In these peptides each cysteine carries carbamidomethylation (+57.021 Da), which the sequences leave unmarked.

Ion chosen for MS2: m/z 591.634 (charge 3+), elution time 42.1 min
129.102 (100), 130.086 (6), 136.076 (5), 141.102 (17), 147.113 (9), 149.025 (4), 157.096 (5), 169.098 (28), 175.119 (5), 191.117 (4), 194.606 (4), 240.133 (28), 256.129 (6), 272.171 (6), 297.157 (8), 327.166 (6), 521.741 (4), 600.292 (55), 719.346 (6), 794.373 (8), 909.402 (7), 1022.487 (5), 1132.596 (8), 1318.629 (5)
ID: KSPAAPAQLN(+0.98)GHPCAPR, probability 0.98
Chemical formula: C75H121N25O23S
Intensity explained: 43%
Backbone bonds with an ion: 8 of 16
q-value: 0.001
Protein match: inositol-3-phosphate synthase (ISYNA1, A0A674GMR1)
Neutral mass: 1771.880 Da
Order not fixed by the main ion series: K1-P3, P6-Q8, G11-H12, P13-A15
Assignments: 157.096 [b3++] | 175.119 [y1] | 240.133 [internal PAA] | 256.129 [internal SPA] | 272.171 [y2] | 297.157 [internal PAQ] | 327.166 [internal SPAA] | 600.292 [y5] | 794.373 [y7] | 909.402 [y8] | 1022.487 [y9] | 1318.629 [y12]

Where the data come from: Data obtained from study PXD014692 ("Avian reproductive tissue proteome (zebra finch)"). The sample was obtained from Taeniopygia guttata. enzyme=trypsin. Fragmentation was carried out by HCD, with Q Exactive as the instrument.